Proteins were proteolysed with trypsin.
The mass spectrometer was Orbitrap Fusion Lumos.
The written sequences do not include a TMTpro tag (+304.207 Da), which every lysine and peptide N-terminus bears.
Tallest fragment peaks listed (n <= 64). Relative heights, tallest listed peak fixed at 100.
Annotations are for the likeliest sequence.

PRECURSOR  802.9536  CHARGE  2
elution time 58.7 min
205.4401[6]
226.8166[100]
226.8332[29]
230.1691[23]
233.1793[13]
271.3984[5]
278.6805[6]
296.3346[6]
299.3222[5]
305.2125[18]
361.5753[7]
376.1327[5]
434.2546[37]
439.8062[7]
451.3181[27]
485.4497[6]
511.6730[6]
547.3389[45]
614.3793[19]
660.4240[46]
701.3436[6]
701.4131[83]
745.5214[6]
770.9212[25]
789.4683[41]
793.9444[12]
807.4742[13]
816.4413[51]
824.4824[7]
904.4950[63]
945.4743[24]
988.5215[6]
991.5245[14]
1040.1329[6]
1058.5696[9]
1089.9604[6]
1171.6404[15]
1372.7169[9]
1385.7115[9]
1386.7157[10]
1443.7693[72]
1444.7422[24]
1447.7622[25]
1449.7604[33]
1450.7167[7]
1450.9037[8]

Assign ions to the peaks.
451.32 (y(1) +K); 614.38 (y(2) +Y); 701.41 (y(3) +S); 816.44 (y(4) +N(+0.98)); 945.47 (y(5) +E); 1058.57 (y(6) +I); 1171.64 (y(7) +L); 434.25 (b(1) +E); 547.34 (b(2) +L); 660.42 (b(3) +I); 789.47 (b(4) +E); 904.50 (b(5) +N(+0.98)); 991.52 (b(6) +S); 793.94 (parent-H2O^2); 305.21 (tag ion)

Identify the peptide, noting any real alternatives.
ELIEN(+0.98)SYK
Match confidence: high

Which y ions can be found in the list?
y1, y2, y3, y4, y5, y6 and y7.

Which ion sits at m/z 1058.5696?
The ion observed at m/z 1058.5696 is y(6). It represents the last 6 residues (IENSYK), charge 1+.

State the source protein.
Adventurous gliding motility protein U (AZI87_10550, A0A162H3Q8), residues 444 to 451 (not unique: other genes encoding it, 3).

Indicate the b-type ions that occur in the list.
b1, b2, b3, b4, b5 and b6.